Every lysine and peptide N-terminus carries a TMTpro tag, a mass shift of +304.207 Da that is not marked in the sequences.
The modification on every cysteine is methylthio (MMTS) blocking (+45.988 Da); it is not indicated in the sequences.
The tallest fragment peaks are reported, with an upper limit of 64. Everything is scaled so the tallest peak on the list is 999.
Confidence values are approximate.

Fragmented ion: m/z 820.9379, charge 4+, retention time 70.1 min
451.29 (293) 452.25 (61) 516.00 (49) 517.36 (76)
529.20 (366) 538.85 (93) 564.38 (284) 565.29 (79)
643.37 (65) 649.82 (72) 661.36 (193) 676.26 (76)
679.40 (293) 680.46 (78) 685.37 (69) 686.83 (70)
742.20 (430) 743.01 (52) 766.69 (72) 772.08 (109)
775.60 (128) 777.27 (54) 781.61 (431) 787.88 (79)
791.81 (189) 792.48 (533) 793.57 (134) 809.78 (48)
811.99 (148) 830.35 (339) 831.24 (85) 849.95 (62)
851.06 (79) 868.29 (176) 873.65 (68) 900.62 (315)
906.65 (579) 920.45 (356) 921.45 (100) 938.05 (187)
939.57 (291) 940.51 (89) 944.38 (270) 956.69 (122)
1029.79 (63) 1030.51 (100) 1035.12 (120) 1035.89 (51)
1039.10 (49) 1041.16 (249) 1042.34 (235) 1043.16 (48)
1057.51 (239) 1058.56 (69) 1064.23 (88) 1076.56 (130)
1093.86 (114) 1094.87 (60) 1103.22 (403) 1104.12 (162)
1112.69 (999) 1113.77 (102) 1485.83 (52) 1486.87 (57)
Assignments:
* 451.29 = y1 +K
* 564.38 = y2 +I
* 679.40 = y3 +D
* 939.57 = y5 +FI
* 1076.56 = y6 +H
* 538.85 = y6²⁺
* 849.95 = y11²⁺
* 956.69 = y14²⁺ +GGV
* 1064.23 = y17²⁺ +GSA
* 1112.69 = y18²⁺ +P
* 517.36 = b2 +LV
* 661.36 = b4 +SG
* 920.45 = b6 +MQ
* 1057.51 = b7 +H
* 529.20 = b7²⁺
* 649.82 = b10²⁺ +PGS
* 685.37 = b11²⁺ +A
* 791.81 = b14²⁺ +GGV
* 873.65 = b15²⁺ +Y
* 938.05 = b16²⁺ +E
* 1039.10 = b18²⁺ +TT
* 1103.22 = b19²⁺ +Q
* 781.61 = b20³⁺ +H
* 906.65 = b23³⁺ +FID
* 944.38 = b24³⁺ +I
* 643.37 = b4-H2O
* 742.20 = y18³⁺ or b13²⁺
* 792.48 = y4 or b5
* 830.35 = b21³⁺ or y20³⁺
* 868.29 = b22³⁺ or y21-H2O³⁺
* 1030.51 = b18-NH3²⁺ or b18-H2O²⁺
* 452.25 = y1 M+1
* 565.29 = y2 M+1
* 680.46 = y3 M+1
* 921.45 = b6 M+1
* 940.51 = y5 M+1
Assignment: LVSGMQHPGSAGGVYETTQHFIDIK (0.99)
Formula: C134[13C]14H232N34[15N]4O43S
Backbone bonds with an ion: 16 of 24
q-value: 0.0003
Species: Homo sapiens
Order not fixed by the main ion series: L1-V2, S3-G4, M5-Q6, G9-S10, G12-V14, F21-I22

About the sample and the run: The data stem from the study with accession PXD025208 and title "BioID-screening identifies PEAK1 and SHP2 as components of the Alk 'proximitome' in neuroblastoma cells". Organism(s): Homo sapiens. Conditions of this sample: strain: neuroblastoma cell line expressing inducible ALK-BirA*; material: cells; extract: streptavidin pull-down of biotinylated proteins. Protease for the digest: trypsin. Run on Orbitrap Fusion Lumos, fragmented with CID. Fragments were measured at unit resolution, so match them within 0.5 m/z.